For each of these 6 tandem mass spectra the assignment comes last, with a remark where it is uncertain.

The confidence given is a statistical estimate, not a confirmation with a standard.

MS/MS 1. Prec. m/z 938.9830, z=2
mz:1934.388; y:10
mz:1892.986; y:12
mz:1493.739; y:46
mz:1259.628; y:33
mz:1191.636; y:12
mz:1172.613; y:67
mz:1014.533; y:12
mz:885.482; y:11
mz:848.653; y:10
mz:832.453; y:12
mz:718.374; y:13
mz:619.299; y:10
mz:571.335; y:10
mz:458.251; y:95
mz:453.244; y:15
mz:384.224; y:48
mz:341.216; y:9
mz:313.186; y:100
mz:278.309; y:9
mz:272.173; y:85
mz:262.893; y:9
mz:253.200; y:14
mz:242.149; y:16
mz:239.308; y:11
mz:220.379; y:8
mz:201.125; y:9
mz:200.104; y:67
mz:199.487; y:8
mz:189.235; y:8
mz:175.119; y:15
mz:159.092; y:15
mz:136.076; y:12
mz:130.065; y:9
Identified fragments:
m/z 175.12: y1
m/z 272.17: y2
m/z 458.25: y3
m/z 571.34: y4
m/z 885.48: y7
m/z 1014.53: y8
m/z 1172.61: y10
m/z 1259.63: y11
m/z 1493.74: y13
m/z 200.10: b2
m/z 313.19: b3
m/z 384.22: b4
m/z 453.24: b5-H2O
m/z 159.09: W immonium
Best hit: (+43.01)-GVLASFSGTETNVIWPR, probability 0.90
Precursor mass error: +1.9 ppm; Intensity explained: 76%; Species: Nematostella vectensis; Measured neutral mass: 1875.951 Da

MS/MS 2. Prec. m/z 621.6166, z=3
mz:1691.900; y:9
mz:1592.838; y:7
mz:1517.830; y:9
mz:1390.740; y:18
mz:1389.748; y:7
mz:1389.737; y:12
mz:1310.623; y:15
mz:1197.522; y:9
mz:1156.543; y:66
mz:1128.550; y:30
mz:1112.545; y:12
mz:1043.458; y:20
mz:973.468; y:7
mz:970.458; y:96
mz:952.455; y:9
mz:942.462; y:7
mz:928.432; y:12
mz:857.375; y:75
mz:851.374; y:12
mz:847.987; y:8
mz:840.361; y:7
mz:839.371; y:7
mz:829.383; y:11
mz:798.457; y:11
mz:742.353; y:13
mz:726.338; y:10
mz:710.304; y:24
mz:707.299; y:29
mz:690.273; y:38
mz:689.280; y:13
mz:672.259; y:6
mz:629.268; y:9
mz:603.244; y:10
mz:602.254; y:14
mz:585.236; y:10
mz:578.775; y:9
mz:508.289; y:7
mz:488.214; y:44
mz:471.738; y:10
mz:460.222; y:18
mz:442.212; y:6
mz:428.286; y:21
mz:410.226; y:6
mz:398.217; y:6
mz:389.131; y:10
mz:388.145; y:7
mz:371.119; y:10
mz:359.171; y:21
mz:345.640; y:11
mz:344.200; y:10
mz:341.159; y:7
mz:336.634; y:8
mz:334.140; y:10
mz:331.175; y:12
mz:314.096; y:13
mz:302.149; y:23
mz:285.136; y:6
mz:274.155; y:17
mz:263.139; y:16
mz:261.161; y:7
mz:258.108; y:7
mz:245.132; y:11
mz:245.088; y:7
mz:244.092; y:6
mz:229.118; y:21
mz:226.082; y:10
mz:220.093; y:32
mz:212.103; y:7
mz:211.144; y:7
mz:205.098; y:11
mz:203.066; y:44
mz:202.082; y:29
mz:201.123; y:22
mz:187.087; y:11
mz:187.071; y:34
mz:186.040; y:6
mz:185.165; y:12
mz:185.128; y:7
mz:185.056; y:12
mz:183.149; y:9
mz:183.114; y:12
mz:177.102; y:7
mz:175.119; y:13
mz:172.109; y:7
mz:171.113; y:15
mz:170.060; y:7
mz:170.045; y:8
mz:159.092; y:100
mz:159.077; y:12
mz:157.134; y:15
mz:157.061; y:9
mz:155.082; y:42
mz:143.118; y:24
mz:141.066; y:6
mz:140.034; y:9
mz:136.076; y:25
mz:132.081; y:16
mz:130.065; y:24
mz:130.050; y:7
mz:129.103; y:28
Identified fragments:
m/z 220.09: y2
m/z 707.30: y7
m/z 229.12: b2
m/z 710.30: b6
m/z 857.38: b7
m/z 970.46: b8
m/z 1156.54: b9
m/z 578.78: b9++
m/z 1310.62: b11
m/z 202.08: y2-H2O
m/z 203.07: y2-NH3
m/z 388.15: y4-H2O
m/z 389.13: y4-NH3
m/z 689.28: y7-H2O
m/z 690.27: y7-NH3
m/z 839.37: b7-H2O
m/z 840.36: b7-NH3
m/z 952.46: b8-H2O
m/z 201.12: a2
m/z 829.38: a7
m/z 942.46: a8
m/z 1128.55: a9
m/z 302.15: internal PGF
m/z 334.14: internal FGE
m/z 341.16: internal WPG
m/z 359.17: internal PGFG
m/z 398.22: internal HFL
m/z 488.21: internal PGFGE
m/z 602.25: internal PGFGEN
m/z 159.09: W immonium
Best hit: LDNTEHFLWPGFGENS, probability 0.90
Precursor mass error: +0.5 ppm; Intensity explained: 50%; Species: Nematostella vectensis; Measured neutral mass: 1861.828 Da

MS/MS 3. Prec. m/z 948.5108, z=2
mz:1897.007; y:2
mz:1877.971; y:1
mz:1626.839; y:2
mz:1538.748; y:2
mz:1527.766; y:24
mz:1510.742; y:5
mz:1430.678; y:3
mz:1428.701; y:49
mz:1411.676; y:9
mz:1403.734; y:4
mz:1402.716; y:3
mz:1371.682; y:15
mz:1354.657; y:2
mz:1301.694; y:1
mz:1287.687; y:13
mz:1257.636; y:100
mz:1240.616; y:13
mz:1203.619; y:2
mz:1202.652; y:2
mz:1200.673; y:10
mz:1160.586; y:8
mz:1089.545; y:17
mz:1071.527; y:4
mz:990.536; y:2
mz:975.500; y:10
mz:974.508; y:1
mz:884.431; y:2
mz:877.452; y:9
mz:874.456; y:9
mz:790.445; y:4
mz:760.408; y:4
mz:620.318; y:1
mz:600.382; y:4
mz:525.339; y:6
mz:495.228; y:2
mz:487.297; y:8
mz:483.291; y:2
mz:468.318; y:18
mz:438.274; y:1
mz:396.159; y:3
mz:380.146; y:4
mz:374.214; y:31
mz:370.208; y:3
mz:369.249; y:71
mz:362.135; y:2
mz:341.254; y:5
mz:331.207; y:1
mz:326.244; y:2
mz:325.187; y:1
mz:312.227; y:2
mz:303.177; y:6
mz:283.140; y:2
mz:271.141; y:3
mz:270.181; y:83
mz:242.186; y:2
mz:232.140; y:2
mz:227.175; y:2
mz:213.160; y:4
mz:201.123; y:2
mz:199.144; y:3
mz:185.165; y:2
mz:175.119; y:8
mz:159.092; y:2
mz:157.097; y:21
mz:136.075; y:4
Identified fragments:
m/z 175.12: y1
m/z 303.18: y2
m/z 374.21: y3
m/z 487.30: y4
m/z 600.38: y5
m/z 760.41: y6
m/z 874.46: y7
m/z 975.50: y8
m/z 1089.55: y9
m/z 1160.59: y10
m/z 1257.64: y11
m/z 1371.68: y12
m/z 1428.70: y13
m/z 1527.77: y14
m/z 1626.84: y15
m/z 157.10: b1
m/z 270.18: b2
m/z 369.25: b3
m/z 468.32: b4
m/z 525.34: b5
m/z 1071.53: y9-H2O
m/z 1240.62: y11-NH3
m/z 620.32: y11-H2O++
m/z 1354.66: y12-NH3
m/z 1411.68: y13-NH3
m/z 1510.74: y14-NH3
m/z 790.45: b8-NH3
m/z 242.19: a2
m/z 341.25: a3
m/z 185.17: internal LV-CO
m/z 199.14: internal VV
m/z 213.16: internal LV
m/z 227.18: internal LI
m/z 271.14: internal VGN
m/z 283.14: internal NPA
m/z 312.23: internal LVV
m/z 370.21: internal VVGN
Best hit: (+43.01)-ILVVGNPANTNC(+57.02)LIAQR, probability 0.90
Precursor mass error: +1.2 ppm; Intensity explained: 87%; Species: Nematostella vectensis; Measured neutral mass: 1895.007 Da

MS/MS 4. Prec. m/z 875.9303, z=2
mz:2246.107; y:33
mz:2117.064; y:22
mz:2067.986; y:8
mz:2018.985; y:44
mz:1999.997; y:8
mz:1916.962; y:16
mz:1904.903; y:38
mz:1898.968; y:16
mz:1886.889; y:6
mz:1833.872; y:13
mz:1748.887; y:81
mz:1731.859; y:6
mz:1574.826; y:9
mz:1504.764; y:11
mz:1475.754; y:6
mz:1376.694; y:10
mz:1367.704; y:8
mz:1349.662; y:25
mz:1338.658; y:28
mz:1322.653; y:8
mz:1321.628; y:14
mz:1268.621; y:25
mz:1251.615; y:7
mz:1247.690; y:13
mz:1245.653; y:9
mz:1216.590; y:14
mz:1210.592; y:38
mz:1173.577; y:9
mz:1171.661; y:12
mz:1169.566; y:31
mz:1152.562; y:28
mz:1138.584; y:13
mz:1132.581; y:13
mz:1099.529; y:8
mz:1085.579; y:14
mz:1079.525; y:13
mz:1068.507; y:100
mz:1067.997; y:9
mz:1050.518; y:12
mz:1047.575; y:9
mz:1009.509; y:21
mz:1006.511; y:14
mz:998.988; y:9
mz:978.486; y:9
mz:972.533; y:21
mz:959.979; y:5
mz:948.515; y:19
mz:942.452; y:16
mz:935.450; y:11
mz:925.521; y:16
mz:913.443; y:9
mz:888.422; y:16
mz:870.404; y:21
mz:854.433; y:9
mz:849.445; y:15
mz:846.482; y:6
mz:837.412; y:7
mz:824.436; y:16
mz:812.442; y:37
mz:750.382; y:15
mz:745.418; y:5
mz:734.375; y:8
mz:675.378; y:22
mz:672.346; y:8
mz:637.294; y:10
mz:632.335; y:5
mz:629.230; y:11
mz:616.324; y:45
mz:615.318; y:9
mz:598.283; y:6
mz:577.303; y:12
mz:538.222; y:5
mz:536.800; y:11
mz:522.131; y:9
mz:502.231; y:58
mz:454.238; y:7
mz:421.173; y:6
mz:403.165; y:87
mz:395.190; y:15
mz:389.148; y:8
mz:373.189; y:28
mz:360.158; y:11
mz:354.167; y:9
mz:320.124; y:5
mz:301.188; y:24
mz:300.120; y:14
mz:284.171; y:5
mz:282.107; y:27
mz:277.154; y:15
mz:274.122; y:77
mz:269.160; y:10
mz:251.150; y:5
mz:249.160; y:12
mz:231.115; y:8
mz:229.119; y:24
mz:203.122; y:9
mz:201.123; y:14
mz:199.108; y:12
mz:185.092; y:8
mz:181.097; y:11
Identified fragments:
m/z 577.30: y4
m/z 846.48: y7
m/z 1006.51: y8
m/z 1210.59: y10
m/z 1338.66: y11
m/z 300.12: b3
m/z 598.28: b6
m/z 1321.63: y11-NH3
m/z 282.11: b3-H2O
m/z 395.19: b4-H2O
m/z 185.09: a2
Best hit: DPSIQGFC(+57.02)GIVEIM(+57.02)K, probability 0.30; else DPSIQGFC(+57.02)GIVE(+57.02)IMK, probability 0.10; else something else, probability 0.60
The fragments leave the site open.
Measured neutral mass: 1749.846 Da

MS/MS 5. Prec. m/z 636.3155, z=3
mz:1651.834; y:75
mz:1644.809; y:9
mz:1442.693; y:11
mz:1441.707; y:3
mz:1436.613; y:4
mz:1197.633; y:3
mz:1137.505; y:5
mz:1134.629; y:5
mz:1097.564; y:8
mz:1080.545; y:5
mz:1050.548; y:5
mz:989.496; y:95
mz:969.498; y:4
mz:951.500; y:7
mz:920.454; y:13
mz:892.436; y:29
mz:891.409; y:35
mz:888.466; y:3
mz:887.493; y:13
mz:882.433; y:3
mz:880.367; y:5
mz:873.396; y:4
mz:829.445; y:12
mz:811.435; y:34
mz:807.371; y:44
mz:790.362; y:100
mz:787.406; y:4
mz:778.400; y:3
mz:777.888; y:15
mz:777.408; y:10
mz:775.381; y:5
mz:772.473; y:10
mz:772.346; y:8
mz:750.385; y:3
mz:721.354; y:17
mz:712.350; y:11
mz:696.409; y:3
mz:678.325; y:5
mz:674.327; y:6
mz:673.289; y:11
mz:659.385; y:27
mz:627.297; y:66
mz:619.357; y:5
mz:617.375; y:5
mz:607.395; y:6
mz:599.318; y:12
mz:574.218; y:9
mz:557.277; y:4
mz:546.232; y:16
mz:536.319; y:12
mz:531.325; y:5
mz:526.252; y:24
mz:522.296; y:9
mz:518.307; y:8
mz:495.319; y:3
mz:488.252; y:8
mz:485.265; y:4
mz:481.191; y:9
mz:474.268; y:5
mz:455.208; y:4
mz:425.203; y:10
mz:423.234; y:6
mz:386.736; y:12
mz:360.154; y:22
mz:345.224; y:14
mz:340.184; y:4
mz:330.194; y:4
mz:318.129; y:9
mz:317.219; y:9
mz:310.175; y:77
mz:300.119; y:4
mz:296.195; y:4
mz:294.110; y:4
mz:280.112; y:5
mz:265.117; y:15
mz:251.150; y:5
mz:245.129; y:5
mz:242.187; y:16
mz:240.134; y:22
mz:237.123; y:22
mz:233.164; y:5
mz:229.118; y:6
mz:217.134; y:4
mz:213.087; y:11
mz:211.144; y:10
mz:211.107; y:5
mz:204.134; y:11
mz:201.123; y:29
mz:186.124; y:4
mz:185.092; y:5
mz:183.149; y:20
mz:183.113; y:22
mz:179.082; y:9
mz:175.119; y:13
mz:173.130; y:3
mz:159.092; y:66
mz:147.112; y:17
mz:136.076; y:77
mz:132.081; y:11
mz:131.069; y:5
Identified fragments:
m/z 147.11: y1
m/z 310.18: y2
m/z 425.20: y3
m/z 526.25: y4
m/z 627.30: y5
m/z 790.36: y6
m/z 891.41: y7
m/z 229.12: b2
m/z 829.45: b7
m/z 772.35: y6-H2O
m/z 873.40: y7-H2O
m/z 211.11: b2-H2O
m/z 696.41: b6-H2O
m/z 811.44: b7-H2O
m/z 201.12: a2
m/z 300.12: internal TTD-H2O
m/z 318.13: internal TTD
m/z 360.15: internal PFD
m/z 481.19: internal YTTD
m/z 488.25: internal KPFD
m/z 546.23: internal PFDW
m/z 136.08: Y immonium
m/z 159.09: W immonium
Best hit: EVIKPFDWTYTTDYK with an M+1 precursor, probability 0.99
Intensity explained: 43%; Species: Nematostella vectensis; Measured neutral mass: 1905.925 Da (M+1 peak)

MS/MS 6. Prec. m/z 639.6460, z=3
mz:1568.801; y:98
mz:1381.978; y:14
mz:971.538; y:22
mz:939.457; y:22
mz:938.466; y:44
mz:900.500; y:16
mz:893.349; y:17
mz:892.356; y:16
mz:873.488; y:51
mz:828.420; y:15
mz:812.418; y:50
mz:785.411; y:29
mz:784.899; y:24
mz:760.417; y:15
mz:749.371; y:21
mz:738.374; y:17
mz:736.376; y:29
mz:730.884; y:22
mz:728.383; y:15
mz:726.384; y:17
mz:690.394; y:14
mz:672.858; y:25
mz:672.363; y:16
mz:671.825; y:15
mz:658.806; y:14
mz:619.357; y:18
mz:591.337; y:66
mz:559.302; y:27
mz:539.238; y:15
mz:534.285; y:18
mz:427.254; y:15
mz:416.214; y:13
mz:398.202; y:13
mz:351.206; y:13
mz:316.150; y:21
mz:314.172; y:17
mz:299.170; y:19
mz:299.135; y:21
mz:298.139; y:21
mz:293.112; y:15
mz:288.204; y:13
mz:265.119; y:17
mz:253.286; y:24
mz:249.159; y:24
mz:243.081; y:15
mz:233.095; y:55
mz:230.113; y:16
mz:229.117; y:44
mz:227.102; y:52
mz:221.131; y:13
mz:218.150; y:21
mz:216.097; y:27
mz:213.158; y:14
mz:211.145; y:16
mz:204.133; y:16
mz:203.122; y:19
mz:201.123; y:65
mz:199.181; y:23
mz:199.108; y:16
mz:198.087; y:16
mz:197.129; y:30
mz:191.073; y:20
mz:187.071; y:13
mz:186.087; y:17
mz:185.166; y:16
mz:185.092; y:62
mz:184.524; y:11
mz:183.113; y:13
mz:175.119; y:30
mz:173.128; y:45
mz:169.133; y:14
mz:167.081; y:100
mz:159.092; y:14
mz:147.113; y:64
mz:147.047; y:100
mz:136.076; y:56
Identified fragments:
m/z 147.11: y1
m/z 218.15: y2
m/z 183.11: y3++
m/z 938.47: y8
m/z 736.38: y12++
m/z 1568.80: y13
m/z 784.90: y13++
m/z 828.42: y14++
m/z 201.12: y2-NH3
m/z 243.08: b2-H2O
m/z 233.10: a2
m/z 136.08: Y immonium
Best hit: EMSPEYIKAEMELFAK with an M+1 precursor, probability 0.99
Intensity explained: 24%; Measured neutral mass: 1915.916 Da (M+1 peak)

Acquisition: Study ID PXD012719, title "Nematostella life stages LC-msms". organism=Nematostella vectensis. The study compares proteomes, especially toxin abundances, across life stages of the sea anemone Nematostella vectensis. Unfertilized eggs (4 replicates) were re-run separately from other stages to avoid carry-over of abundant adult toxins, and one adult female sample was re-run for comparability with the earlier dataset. Digested with trypsin. MS instrument: Q Exactive. Peaks come from MaxQuant's processed lists, in which most multiply charged fragments are given as 1+.